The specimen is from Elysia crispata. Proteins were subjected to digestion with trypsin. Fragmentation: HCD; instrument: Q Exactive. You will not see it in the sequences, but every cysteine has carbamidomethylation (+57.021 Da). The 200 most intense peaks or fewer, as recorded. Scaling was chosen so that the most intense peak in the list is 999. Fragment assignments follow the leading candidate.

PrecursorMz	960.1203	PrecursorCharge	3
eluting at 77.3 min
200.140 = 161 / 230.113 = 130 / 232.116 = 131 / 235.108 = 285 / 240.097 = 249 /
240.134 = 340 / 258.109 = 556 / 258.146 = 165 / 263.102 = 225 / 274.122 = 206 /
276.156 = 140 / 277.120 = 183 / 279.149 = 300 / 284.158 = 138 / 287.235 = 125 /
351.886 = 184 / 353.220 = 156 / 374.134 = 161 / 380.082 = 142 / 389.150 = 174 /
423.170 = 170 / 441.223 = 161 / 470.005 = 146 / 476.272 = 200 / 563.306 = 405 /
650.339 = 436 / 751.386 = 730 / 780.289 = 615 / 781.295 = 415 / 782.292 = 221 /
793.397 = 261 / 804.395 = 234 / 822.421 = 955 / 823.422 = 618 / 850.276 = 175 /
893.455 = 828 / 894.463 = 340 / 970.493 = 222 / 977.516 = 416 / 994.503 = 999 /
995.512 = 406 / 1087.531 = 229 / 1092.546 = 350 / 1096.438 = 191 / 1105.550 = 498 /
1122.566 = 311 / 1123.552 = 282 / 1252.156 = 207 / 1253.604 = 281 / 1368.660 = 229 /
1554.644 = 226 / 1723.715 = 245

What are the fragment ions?
276.156 y2 +EK | 476.272 y4 +SL | 563.306 y5 +S | 650.339 y6 +S | 751.386 y7 +T | 822.421 y8 +A | 893.455 y9 +A | 994.503 y10 +T | 1122.566 y11 +Q | 1253.604 y12 +M | 258.146 b2 +EK | 793.397 b6 | 977.516 b8 +AL | 1092.546 b9 +D | 1368.660 b11 +FE | 1105.550 y11-NH3 | 240.134 b2-H2O | 353.220 b3-H2O | 230.113 int. QT | 235.108 int. DF-CO | 240.097 int. EQ-H2O | 258.109 int. EQ | 263.102 int. DF | 274.122 int. LC | 277.120 int. FE | 389.150 int. QEM | 423.170 int. CYV | 823.422 y8 isotope | 894.463 y9 isotope | 995.512 y10 isotope

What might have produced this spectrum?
{"EKLCYVALDFEQEMQTAATSSSLEK": "99%"}

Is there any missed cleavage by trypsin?
1, after K2.

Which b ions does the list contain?
b2, b6, b8, b9 and b11.

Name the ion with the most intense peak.
m/z 994.503 = y10; the last 10 residues (TAATSSSLEK), charge 1+.

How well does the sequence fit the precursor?
Computed m/z 960.1210, giving -0.7 ppm error.